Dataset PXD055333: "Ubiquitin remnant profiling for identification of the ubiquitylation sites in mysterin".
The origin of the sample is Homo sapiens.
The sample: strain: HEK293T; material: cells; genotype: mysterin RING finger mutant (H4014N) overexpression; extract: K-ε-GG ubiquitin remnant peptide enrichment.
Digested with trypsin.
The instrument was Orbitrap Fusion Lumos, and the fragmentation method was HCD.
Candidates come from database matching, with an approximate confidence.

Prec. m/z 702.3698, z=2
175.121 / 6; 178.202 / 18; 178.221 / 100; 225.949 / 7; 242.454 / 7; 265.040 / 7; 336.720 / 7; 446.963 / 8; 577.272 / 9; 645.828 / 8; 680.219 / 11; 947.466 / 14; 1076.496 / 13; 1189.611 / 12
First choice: LTLEQK[GG]ELC[Carbamidomethyl]R
Conf.: 99%
Elemental formula: C58H102N18O20S
Precursor mass error: +0.9 ppm
Matched intensity: 27%
Backbone bonds with an ion: 6 of 9
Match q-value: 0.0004
Residues whose order the peaks leave open: Q5-K6, E7-C9
Peak identities: y1 (175.12); y4 (577.27); y9^2 (645.83); y6 (947.47); y7 (1076.50); y8 (1189.61)